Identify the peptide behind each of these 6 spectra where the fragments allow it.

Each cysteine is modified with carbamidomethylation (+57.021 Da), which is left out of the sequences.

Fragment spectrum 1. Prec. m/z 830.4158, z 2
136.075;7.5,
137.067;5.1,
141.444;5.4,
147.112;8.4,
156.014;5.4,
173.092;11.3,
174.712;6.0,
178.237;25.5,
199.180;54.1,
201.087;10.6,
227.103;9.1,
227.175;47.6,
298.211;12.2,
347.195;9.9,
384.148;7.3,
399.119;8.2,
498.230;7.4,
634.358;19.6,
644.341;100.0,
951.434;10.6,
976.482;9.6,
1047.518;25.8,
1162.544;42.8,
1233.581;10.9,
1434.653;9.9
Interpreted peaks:
y1: 147.112
internal-AE-CO: 173.092
a2: 199.180
internal-AE: 201.087
b2: 227.175
b3: 298.211
y3: 347.195
y5-H2O: 644.341
y8: 976.482
y9: 1047.518
y10: 1162.544
y11: 1233.581
Top hit: LLAEADAADQW[+15.9949]IAEK
Assignment confidence: 70%
Other contenders: something unlisted (30%)

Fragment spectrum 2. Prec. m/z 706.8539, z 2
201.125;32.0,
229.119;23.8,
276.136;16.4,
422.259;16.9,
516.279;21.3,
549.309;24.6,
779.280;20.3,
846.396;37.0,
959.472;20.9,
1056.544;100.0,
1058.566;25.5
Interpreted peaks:
a2: 201.125
b2: 229.119
y5: 516.279
b5-H2O: 549.309
y8: 846.396
y9: 959.472
y10: 1056.544
Top hit: VEQPLSN[+0.9840]QSPANK
Assignment confidence: 65%
Other contenders: VEQPLSNQ[+0.9840]SPANK (15%); something unlisted (20%)
Same sequence; the site is what is uncertain.

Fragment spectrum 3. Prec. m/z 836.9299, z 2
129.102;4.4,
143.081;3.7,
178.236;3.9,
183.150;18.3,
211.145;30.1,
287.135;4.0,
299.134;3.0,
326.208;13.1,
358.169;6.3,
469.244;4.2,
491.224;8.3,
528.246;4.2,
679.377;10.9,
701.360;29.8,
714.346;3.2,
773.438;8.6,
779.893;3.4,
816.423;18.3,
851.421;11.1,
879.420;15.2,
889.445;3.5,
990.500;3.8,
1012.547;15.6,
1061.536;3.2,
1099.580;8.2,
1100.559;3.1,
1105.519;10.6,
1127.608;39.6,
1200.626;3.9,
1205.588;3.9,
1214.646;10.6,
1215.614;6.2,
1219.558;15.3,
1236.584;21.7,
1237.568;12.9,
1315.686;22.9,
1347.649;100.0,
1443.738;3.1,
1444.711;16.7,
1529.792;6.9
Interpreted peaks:
b2: 143.081
y2-H2O: 211.145
b4: 287.135
y3: 326.208
b5: 358.169
internal-PE[+21.9819]NK: 491.224
b7-H2O: 528.246
y6-H2O: 701.360
b15-NH3++: 714.346
y7: 816.423
y9-H2O: 1012.547
b12: 1105.519
y10: 1127.608
y11: 1214.646
b13: 1219.558
y12: 1315.686
b14: 1347.649
y14: 1443.738
b15: 1444.711
Top hit: AASGATSPTIPENKPLP plus a sodium ion in place of a proton (+21.982 Da), site not determined
Assignment confidence: 90%
Other contenders: none in contention

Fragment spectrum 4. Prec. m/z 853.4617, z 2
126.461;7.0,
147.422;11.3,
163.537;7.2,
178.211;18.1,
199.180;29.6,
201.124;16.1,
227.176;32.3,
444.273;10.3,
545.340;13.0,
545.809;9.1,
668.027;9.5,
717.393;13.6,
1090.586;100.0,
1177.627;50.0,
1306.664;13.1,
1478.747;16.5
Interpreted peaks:
a2: 199.180
b2: 227.176
y4: 545.340
y9++: 545.809
y6: 717.393
y9: 1090.586
y10: 1177.627
y11: 1306.664
y13: 1478.747
Top hit: LLATESPYIGDIEKR as its M+1 isotope
Assignment confidence: 90%
Other contenders: none in contention
Monoisotopic mass: 1703.9094 Da

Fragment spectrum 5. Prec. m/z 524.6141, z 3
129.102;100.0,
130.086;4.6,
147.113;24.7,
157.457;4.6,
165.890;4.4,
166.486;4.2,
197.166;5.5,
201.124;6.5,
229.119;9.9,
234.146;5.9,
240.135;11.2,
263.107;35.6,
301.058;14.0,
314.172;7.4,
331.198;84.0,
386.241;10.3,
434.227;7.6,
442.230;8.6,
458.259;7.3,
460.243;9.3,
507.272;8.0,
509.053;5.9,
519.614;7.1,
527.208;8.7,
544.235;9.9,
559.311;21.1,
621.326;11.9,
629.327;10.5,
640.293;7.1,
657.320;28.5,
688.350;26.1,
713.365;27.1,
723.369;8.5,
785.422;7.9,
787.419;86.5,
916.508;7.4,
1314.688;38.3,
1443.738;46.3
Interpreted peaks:
y1-H2O: 129.102
y1-NH3: 130.086
y1: 147.113
internal-VE-CO: 201.124
internal-VE: 229.119
y2: 234.146
b2-H2O: 240.135
y3-NH3: 314.172
y3: 331.198
b8-NH3++: 434.227
y4-H2O: 442.230
y8++: 458.259
y4: 460.243
b9++: 507.272
b5-NH3: 527.208
b5: 544.235
y5: 559.311
b11++: 621.326
y11++: 629.327
b6-NH3: 640.293
b6: 657.320
y6: 688.350
b13++: 713.365
b7: 785.422
y7: 787.419
y12: 1314.688
y13: 1443.738
Top hit: KEGN[+0.9840]NIKVEVEPSK
Assignment confidence: 55%
Other contenders: KEGNN[+0.9840]IKVEVEPSK (40%)
Same sequence; the site is what is uncertain.

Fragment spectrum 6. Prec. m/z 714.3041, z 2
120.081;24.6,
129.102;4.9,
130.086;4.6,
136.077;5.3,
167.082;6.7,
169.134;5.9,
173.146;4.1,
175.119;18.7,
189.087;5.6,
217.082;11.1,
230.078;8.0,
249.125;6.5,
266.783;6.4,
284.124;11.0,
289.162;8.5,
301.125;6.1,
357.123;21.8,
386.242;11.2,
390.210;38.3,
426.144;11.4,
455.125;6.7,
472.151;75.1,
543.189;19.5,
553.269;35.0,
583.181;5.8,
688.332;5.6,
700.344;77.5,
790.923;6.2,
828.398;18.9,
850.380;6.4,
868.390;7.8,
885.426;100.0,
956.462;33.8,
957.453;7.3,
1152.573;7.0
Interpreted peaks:
imm. F: 120.081
imm. Y: 136.077
y1: 175.119
internal-ND: 230.078
y2: 289.162
b3: 357.123
y3: 390.210
b4-NH3: 455.125
b4: 472.151
b5: 543.189
y4: 553.269
b6-NH3: 583.181
y5: 700.344
y6: 828.398
y7-NH3: 868.390
y7: 885.426
y8: 956.462
Top hit: [-18.0106]-EMNDAGQFYTNR
Assignment confidence: 75%
Other contenders: something unlisted (25%)

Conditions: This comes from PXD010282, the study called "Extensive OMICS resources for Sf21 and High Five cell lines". The study covers Spodoptera frugiperda and Trichoplusia ni. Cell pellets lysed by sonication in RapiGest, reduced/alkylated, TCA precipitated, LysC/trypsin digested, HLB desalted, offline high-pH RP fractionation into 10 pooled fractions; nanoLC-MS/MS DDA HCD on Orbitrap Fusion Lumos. Digestion protease: trypsin. Multiply charged fragments may be listed at their singly charged m/z, since the data were charge-deconvoluted.